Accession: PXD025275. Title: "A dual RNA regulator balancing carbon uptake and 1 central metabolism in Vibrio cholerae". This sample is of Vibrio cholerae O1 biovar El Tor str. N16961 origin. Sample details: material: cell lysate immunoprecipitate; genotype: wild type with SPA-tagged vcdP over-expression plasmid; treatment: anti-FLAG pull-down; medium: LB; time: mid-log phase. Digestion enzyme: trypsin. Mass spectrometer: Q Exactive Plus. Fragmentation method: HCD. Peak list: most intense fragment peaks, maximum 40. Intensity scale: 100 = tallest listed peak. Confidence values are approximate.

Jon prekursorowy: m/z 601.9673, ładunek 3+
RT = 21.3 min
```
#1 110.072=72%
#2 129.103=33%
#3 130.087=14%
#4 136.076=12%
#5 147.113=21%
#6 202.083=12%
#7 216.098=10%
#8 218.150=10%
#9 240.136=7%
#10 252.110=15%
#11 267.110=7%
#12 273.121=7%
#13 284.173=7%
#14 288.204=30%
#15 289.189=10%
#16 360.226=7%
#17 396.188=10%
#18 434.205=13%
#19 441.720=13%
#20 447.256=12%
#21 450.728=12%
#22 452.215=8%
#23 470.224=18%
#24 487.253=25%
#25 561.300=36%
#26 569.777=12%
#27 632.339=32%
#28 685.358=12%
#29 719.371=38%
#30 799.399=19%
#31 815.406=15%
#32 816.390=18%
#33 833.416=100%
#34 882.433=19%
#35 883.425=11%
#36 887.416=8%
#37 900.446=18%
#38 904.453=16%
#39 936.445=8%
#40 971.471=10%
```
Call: KETQPTNTANSANSAAAK (confident, 99%)
Calculated monoisotopic mass: 1802.8759 Da; Intensity explained: 72%; Backbone bonds with an ion: 13 of 17; Species: Vibrio cholerae; Neutral mass: 1802.880 Da
Peak labels: 833.416 y9, 719.371 y8, 561.300 y6, 129.103 y1-H2O, 632.339 y7, 487.253 b4, 147.113 y1, 882.433 b8-H2O, 799.399 b7, 900.446 b8, 470.224 b4-NH3, 816.390 y9-NH3, 904.453 y10, 815.406 y9-H2O, 130.087 y1-NH3, 441.720 b8-H2O++, 447.256 y5, 450.728 b8++, 685.358 b6, 202.083 internal NS, 883.425 b8-NH3, 216.098 internal TN, 289.189 y3, 218.150 y2, 360.226 y4, 240.136 b2-H2O, 273.121 internal ANS